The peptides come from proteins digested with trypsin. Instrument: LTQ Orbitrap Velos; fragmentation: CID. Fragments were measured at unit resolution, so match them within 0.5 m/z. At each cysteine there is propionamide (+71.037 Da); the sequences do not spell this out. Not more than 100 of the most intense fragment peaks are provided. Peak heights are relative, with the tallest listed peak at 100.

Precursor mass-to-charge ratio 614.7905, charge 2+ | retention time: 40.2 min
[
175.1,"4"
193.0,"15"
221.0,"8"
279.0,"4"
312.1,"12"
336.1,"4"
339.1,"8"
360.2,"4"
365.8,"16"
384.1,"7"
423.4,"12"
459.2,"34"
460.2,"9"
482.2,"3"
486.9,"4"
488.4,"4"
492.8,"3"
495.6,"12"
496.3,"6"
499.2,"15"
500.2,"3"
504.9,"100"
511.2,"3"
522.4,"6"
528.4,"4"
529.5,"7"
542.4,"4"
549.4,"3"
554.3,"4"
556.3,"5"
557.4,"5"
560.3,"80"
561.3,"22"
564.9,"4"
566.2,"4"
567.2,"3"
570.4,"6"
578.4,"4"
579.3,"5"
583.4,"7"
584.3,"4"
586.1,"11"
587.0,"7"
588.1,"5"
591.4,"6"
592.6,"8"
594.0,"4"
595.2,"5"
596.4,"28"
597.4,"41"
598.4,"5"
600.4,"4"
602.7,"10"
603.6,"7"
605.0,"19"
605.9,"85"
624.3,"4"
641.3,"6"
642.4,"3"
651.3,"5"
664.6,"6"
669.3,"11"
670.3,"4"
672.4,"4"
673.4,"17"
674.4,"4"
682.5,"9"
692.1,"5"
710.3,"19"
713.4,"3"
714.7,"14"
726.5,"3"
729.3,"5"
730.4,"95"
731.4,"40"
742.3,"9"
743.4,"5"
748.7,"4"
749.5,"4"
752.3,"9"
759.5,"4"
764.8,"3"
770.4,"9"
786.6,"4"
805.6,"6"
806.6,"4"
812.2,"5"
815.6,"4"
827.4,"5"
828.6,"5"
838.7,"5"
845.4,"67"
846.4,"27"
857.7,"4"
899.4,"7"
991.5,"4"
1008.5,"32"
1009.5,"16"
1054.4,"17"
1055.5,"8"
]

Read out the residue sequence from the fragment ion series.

The 2+ precursor at m/z 614.7905 corresponds to a neutral mass of 1227.566 Da.

y ions: C-terminus first, starting mass water plus a proton (19.018):
y1 175.1: +156.1 = R
y2 312.1: +137.0 = H
y3 459.2: +147.1 = F
y4 560.3: +101.1 = T
y5 673.4: +113.1 = L/I
y6 730.4: +57.0 = G
y7 845.4: +115.0 = D
y8 1008.5: +163.1 = Y
Gap from the last y ion to MH+: 220.1 = perhaps G + Y (order unknown)

b series (read from the N-terminus; start 1.007, a proton):
b2 221.0: +220.0 = perhaps G + Y (order unknown)
b3 384.1: +163.1 = Y
b4 499.2: +115.1 = D
b5 556.3: +57.1 = G
b6 669.3: +113.0 = L/I
b7 770.4: +101.1 = T
b9 1054.4: +284.0 = perhaps F + H, or H + M(+15.99), or K/Q + R (order unknown)
What remains between the final b ion and the whole peptide (MH+, less water)? 156.2 = R

Putting the steps together: {220.0}YDGLTFHR. This is not a full sequence. I and L are not distinguished.

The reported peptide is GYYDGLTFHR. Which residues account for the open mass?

GY weighs 220.085, for the gap of 220.0.
Calculated mass 1227.567 Da; observed 1227.566 Da.

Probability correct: 99%
Ion assignments:
175.1  y1 +R
312.1  y2 +H
459.2  y3 +F
560.3  y4 +T
673.4  y5 +L
730.4  y6 +G
365.8  y6++
845.4  y7 +D
423.4  y7++
1008.5  y8 +Y
504.9  y8++
221.0  b2 +GY
384.1  b3 +Y
499.2  b4 +D
556.3  b5 +G
669.3  b6 +L
770.4  b7 +T
1054.4  b9 +FH
713.4  y6-NH3
827.4  y7-H2O
991.5  y8-NH3
651.3  b6-H2O
752.3  b7-H2O
899.4  b8-H2O
193.0  a2
641.3  a6
605.9  precursor-H2O++
460.2  y3 isotope
500.2  b4 isotope
561.3  y4 isotope
670.3  b6 isotope
674.4  y5 isotope
731.4  y6 isotope
846.4  y7 isotope
1009.5  y8 isotope
1055.5  b9 isotope